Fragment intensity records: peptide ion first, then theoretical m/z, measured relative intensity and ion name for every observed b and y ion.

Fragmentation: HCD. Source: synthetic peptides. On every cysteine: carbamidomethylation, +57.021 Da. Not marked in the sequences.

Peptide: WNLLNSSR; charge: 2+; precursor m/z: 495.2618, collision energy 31
175.119 308 y1
262.151 123 y2
288.659 17 y5^2
301.130 519 b2
345.201 56 y6^2
349.183 186 y3
402.222 4 y7^2
414.214 158 b3
463.226 811 y4
576.310 828 y5
689.394 999 y6
728.373 12 b6
803.437 757 y7
815.405 25 b7

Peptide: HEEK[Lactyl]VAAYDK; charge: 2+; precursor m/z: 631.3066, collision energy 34
147.113 643 y1
262.140 991 y2
267.109 999 b2
348.172 126 b5^2
383.690 200 b6^2
396.151 218 b3
419.209 49 b7^2
425.203 566 y3
433.735 7 y7^2
496.240 446 y4
562.777 3 y9^2
567.277 539 y5
596.267 629 b4
666.346 257 y6
695.336 682 b5
766.373 688 b6
837.410 779 b7
866.462 227 y7
995.504 659 y8
1000.473 210 b8
1115.500 248 b9
1124.547 652 y9

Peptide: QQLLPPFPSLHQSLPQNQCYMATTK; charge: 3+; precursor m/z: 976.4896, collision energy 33
147.113 217 y1
248.160 125 y2
257.124 619 b2
349.208 202 y3
370.208 868 b3
420.245 210 y4
483.293 96 b4
551.286 174 y5
671.300 72 y11^2
714.349 112 y6
874.380 145 y7
1008.551 56 b9
1052.501 114 y18^2
1116.481 138 y9
1126.035 109 y19^2
1174.562 121 y20^2
1223.088 999 y21^2
1279.630 59 y22^2
1341.593 748 y11
1454.677 122 y12
1541.709 139 y13

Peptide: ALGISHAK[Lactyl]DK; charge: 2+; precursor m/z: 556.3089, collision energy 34
147.113 117 y1
185.128 344 b2
242.150 479 b3
262.140 106 y2
335.680 109 y5^2
355.234 23 b4
379.196 282 y6^2
435.738 89 y7^2
442.266 22 b5
462.256 210 y3
464.248 668 y8^2
520.790 299 y9^2
533.293 395 y4
579.325 28 b6
650.362 28 b7
670.352 310 y5
757.384 975 y6
850.478 37 b8
870.468 123 y7
927.489 999 y8
965.505 62 b9
1040.573 28 y9

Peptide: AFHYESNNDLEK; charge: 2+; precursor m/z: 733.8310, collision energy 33
147.113 285 y1
219.113 19 b2
276.155 212 y2
356.172 999 b3
389.239 194 y3
482.201 17 b8^2
504.266 92 y4
519.235 174 b4
539.715 68 b9^2
618.309 59 y5
624.778 692 y10^2
648.278 150 b5
698.312 75 y11^2
732.352 66 y6
735.310 45 b6
819.384 310 y7
849.353 57 b7
948.427 495 y8
963.396 40 b8
1078.422 268 b9
1111.490 814 y9
1191.506 71 b10
1248.549 130 y10
1320.549 54 b11

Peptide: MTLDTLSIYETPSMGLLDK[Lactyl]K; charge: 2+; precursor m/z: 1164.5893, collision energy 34
147.113 139 y1
233.095 235 b2
346.180 76 b3
347.229 484 y2
461.206 192 b4
462.256 277 y3
562.254 167 b5
575.340 268 y4
688.424 86 y5
745.445 327 y6
876.486 107 y7
963.518 77 y8
1048.545 84 y18^2
1060.571 999 y9
1161.618 350 y10
1290.661 167 y11
1453.724 542 y12
1566.808 100 y13
1653.840 221 y14

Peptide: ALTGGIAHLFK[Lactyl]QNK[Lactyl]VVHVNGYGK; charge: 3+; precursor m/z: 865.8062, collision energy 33
147.113 168 y1
185.128 738 b2
204.134 446 y2
286.176 156 b3
343.198 37 b4
367.198 101 y3
387.698 270 y7^2
400.219 224 b5
424.219 245 y4
437.233 139 y8^2
486.767 37 y9^2
513.303 92 b6
538.262 689 y5
584.340 51 b7
586.825 76 y10^2
591.338 38 b11^2
637.330 533 y6
643.846 57 y11^2
721.399 255 b8
774.389 999 y7
807.934 120 y13^2
812.446 346 b14^2
834.483 250 b9
861.981 46 b15^2
873.458 956 y8
881.468 136 y14^2
938.010 213 y15^2
972.526 631 y9
980.044 57 b17^2
981.552 233 b10
1006.539 337 y16^2
1029.578 114 b18^2
1042.058 265 y17^2
1086.600 63 b19^2
1098.600 68 y18^2
1115.111 47 b20^2
1127.111 99 y19^2
1155.621 348 y20^2
1172.642 230 y10
1181.668 245 b11
1206.145 602 y21^2
1286.685 266 y11
1309.726 187 b12
1414.744 150 y12
1423.769 204 b13
1614.860 127 y13
1623.885 66 b14
1722.954 60 b15
1761.928 151 y14
1822.022 67 b16
1875.012 109 y15

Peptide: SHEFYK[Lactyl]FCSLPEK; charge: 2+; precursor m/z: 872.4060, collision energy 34
147.113 175 y1
225.098 309 b2
276.155 46 y2
354.141 161 b3
373.208 254 y3
486.292 46 y4
501.209 70 b4
664.273 46 b5
864.389 999 b6
1011.457 48 b7

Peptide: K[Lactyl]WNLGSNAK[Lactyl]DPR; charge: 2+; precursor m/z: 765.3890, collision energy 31
175.119 85 y1
272.172 999 y2
387.199 294 y3
387.203 294 b2
430.217 6 y7^2
458.728 2 y8^2
501.246 249 b3
572.291 6 y10^2
572.293 6 b9^2
587.315 34 y4
614.330 74 b4
658.352 33 y5
671.351 13 b5
678.333 3 b11^2
772.395 37 y6
859.427 59 y7
872.426 13 b7
916.448 270 y8
943.463 5 b8
1029.532 82 y9
1143.575 224 y10
1143.579 224 b9
1258.606 5 b10
1329.655 30 y11

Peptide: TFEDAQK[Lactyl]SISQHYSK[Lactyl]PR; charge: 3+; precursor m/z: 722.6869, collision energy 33
175.119 346 y1
249.123 808 b2
272.172 401 y2
378.166 88 b3
430.225 144 y6^2
472.288 174 y3
493.193 88 b4
494.254 41 y7^2
537.770 245 y8^2
559.320 522 y4
564.230 48 b5
590.280 133 b10^2
594.312 110 y9^2
637.828 460 y10^2
722.383 798 y5
737.886 606 y11^2
801.915 158 y12^2
804.370 105 b13^2
837.434 399 y13^2
859.442 765 y6
894.947 508 y14^2
959.469 451 y15^2
987.501 311 y7
1074.533 999 y8
1179.553 391 b10
1187.617 288 y9
1274.649 798 y10
1474.765 222 y11

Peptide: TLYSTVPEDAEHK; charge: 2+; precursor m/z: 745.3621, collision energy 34
147.113 371 y1
215.139 540 b2
284.172 223 y2
378.202 161 b3
413.190 69 y7^2
465.234 33 b4
484.251 87 y4
599.278 59 y5
672.309 41 b12^2
825.374 999 y7
924.442 169 y8
1025.490 130 y9
1112.522 191 y10
1275.585 49 y11

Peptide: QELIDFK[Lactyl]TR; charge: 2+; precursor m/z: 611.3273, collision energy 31
175.119 238 y1
258.108 316 b2
276.167 110 y2
312.179 4 y4^2
371.193 154 b3
426.235 38 y6^2
476.283 104 y3
484.277 7 b4
599.304 22 b5
623.351 388 y4
738.378 999 y5
851.462 295 y6
946.488 10 b7
964.546 350 y7
1047.536 2 b8
1093.589 38 y8